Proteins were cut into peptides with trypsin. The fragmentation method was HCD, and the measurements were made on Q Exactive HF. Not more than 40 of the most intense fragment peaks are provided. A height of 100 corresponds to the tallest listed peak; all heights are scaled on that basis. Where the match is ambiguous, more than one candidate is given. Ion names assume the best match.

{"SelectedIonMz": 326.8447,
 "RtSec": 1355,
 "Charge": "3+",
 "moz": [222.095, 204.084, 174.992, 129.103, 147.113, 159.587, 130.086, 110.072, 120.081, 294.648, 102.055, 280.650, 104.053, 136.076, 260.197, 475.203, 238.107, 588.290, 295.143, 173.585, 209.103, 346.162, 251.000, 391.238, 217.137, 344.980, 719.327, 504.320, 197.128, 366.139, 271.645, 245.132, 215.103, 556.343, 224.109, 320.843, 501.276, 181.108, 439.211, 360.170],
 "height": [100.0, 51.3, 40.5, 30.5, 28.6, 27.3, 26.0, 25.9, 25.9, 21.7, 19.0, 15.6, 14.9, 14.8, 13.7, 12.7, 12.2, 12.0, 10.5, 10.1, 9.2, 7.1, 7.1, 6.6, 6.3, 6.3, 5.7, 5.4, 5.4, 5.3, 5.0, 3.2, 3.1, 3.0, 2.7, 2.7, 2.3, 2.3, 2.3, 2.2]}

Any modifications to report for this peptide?
Modifications to report: none.

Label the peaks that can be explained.
102.055,imm E
104.053,imm M
110.072,imm H
129.103,y1-H2O
130.086,y1-NH3
147.113,y1
173.585,b3 2+
181.108,a2
209.103,b2
238.107,b4 2+
260.197,y2
294.648,b5 2+
320.843,p-H2O 3+
346.162,b3
360.170,b6 2+
391.238,y3
475.203,b4
504.320,y4
588.290,b5
719.327,b6

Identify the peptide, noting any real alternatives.
HAHELMLK
Match probability: 0.99
Other possibilities: none close

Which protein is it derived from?
Syntaxin-binding protein 5-like (Stxbp5l, Q5DQR4), residues 1169 to 1176.

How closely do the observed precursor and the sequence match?
Taking 326.8445 as the calculated m/z, the error equals +0.6 ppm.

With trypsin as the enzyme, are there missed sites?
None were missed.

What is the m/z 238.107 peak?
Peak at m/z 238.107, assigned b4 2+: the first 4 residues (HAHE), charge 2+.